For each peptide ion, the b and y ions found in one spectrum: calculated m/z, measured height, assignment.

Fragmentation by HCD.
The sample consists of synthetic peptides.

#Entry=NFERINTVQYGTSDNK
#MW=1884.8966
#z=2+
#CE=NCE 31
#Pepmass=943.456
#Peak m/z,Height,Ion
147.113,12,y1
261.156,100,y2
376.183,14,y3
463.215,24,y4
564.262,16,y5
621.284,25,y6
784.347,51,y7
875.437,20,b7
912.406,14,y8
974.505,67,b8
1102.564,85,b9
1265.627,43,b10
1625.755,17,b14

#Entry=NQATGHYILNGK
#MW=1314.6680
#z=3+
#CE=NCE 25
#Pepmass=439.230
#Peak m/z,Height,Ion
147.113,4,y1
204.134,10,y2
216.134,1,y4^2
243.109,22,b2
272.676,1,y5^2
305.141,2,b6^2
314.146,4,b3
318.177,14,y3
354.208,3,y6^2
386.672,1,b7^2
415.194,1,b4
422.737,25,y7^2
431.261,24,y4
451.248,35,y8^2
501.772,87,y9^2
537.291,100,y10^2
544.345,18,y5
556.778,1,b10^2
601.320,4,y11^2
609.274,2,b6
707.409,23,y6
772.337,1,b7
844.468,2,y7
901.489,4,y8
1002.537,1,y9

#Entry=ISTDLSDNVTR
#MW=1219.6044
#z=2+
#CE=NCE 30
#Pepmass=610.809
#Peak m/z,Height,Ion
175.119,32,y1
201.123,51,b2
276.167,13,y2
417.198,27,b4
489.278,18,y4
510.751,11,y9^2
554.267,12,y10^2
604.305,36,y5
691.337,100,y6
804.421,41,y7
919.448,37,y8
1020.496,51,y9
1107.528,49,y10

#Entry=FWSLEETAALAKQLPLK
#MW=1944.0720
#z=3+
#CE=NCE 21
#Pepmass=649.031
#Peak m/z,Height,Ion
147.113,1,y1
334.155,32,b2
357.250,1,y3
421.187,3,b3
491.326,1,y9^2
641.890,4,y12^2
706.411,11,y13^2
762.953,9,y14^2
806.469,100,y15^2
843.448,1,b15^2
899.509,9,y16^2

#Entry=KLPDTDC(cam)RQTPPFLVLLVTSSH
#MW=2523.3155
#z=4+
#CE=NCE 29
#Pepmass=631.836
#Peak m/z,Height,Ion
156.077,100,y1
242.186,5,b2
243.109,30,y2
330.141,16,y3
431.188,36,y4
470.566,3,b12^3
493.740,23,b8^2
530.257,60,y5
557.284,6,b14^3
590.307,6,b15^3
608.293,10,b10^2
643.341,49,y6
729.369,3,y19^3
756.425,27,y7
778.880,65,b13^2
835.422,81,b14^2
855.493,9,y8
884.956,70,b15^2
941.498,30,b16^2
968.578,10,y9
986.472,24,b8
998.040,5,b17^2

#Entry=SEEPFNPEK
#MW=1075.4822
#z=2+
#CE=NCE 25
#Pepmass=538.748
#Peak m/z,Height,Ion
147.113,9,y1
217.082,62,b2
346.124,25,b3
366.190,17,y6^2
373.208,23,y3
430.711,2,y7^2
487.251,8,y4
634.320,7,y5
704.289,9,b6
731.372,100,y6
860.415,38,y7

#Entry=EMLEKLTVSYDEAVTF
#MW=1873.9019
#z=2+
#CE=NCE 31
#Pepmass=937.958
#Peak m/z,Height,Ion
166.086,28,y1
261.090,25,b2
267.134,100,y2
374.174,12,b3
503.217,9,b4
631.312,4,b5
655.321,19,b11^2
719.842,17,b12^2
744.396,28,b6
755.361,4,b13^2
845.444,14,b7
944.512,31,b8
1031.544,12,b9
1309.634,6,b11
1509.714,5,b13

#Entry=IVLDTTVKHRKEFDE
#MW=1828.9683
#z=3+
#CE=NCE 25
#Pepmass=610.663
#Peak m/z,Height,Ion
148.060,1,y1
213.160,22,b2
263.087,1,y2
326.244,1,b3
441.271,1,b4
480.730,1,y7^2
544.778,1,y8^2
594.312,1,y9^2
644.836,1,y10^2
695.360,7,y11^2
752.873,16,y12^2
809.415,100,y13^2
823.394,1,y6
841.965,1,b14^2
858.949,18,y14^2
960.453,1,y7
1088.548,1,y8